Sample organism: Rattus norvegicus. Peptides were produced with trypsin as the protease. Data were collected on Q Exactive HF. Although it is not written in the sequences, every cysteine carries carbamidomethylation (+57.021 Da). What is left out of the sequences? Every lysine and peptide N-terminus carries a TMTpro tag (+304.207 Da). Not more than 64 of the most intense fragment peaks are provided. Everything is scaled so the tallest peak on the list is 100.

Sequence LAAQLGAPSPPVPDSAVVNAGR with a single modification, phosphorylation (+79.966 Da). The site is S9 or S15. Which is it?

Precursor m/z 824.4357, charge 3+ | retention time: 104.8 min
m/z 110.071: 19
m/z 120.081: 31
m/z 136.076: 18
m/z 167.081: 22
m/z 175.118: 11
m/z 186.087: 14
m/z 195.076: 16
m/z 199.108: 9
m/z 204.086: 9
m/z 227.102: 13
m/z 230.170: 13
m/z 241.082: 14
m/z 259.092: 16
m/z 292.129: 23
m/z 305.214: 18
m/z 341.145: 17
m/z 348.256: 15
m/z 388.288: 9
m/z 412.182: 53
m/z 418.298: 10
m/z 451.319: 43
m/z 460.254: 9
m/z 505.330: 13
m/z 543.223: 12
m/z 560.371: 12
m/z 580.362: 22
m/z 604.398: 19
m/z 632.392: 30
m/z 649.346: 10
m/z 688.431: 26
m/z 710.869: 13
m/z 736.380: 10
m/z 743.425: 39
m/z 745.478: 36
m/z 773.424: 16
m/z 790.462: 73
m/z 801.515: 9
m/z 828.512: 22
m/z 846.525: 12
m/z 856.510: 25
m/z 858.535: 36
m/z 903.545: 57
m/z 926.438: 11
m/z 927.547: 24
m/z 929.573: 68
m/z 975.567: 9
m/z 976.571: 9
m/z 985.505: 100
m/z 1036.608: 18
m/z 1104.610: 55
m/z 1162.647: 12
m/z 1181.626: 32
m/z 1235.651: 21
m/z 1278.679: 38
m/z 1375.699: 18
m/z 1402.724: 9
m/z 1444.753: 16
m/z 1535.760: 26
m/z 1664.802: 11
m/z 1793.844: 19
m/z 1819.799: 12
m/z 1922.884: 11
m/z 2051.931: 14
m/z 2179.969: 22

ion(s): y10+ at 985.505, y12+ at 1181.626 and y13+ at 1278.679 | fits: S9 | does not fit: S15. The modification sits at S9, so the peptide is LAAQLGAPS(ph)PPVPDSAVVNAGR.

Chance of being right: 99%
Assignments: [(175.118, "y1+"), (773.424, "y8+"), (985.505, "y10+"), (1181.626, "y12+"), (1278.679, "y13+"), (418.298, "b1+"), (560.371, "b3+"), (688.431, "b4+"), (801.515, "b5+"), (858.535, "b6+"), (929.573, "b7+"), (1444.753, "y15-H3PO4+"), (305.214, "tag ion")]